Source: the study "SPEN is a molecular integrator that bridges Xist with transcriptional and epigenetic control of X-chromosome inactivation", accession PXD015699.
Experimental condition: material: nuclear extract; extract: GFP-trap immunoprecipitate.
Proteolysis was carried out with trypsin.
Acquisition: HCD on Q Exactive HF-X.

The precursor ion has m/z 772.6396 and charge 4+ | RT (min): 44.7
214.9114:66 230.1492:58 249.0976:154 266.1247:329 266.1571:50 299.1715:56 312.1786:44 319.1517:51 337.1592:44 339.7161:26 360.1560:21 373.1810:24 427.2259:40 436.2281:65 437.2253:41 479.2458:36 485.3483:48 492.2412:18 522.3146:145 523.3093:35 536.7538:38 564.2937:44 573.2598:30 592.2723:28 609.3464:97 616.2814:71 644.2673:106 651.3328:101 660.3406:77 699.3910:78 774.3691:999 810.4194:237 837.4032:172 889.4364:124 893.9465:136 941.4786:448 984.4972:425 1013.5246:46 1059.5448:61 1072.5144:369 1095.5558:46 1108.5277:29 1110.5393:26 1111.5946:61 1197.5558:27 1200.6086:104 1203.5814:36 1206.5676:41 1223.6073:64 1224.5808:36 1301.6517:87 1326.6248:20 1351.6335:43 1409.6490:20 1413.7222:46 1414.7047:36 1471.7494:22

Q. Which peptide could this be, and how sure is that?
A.
  HQAVQLPREGQEDQGLTKDFSNSPLHR (0.99)

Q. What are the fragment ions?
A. y2 (312.18), y4 (522.31), y5 (609.35), y7 (810.42), y8^2 (479.25), y9 (1072.51), y9^2 (536.75), y10 (1200.61), y11 (1301.65), y11^2 (651.33), y13 (1471.75), y25^3 (941.48), b2 (266.12), b3 (337.16), b4 (436.23), b5 (564.29), b15^2 (837.40), b16^2 (893.95), y21-NH3^2 (1197.56), b2-NH3 (249.10), b3-H2O (319.15), b6-NH3 (660.34), internal TK (230.15), internal QAV (299.17), internal QAVQ (427.23), internal TKDF (492.24)

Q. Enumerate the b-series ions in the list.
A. b2, b3, b4, b5, b15 and b16.

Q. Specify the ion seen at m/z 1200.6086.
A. m/z 1200.6086 is labelled y10, which refers to the last 10 residues (KDFSNSPLHR), charge 1+.

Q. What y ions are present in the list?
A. y2, y4, y5, y7, y8, y9, y10, y11, y13 and y25.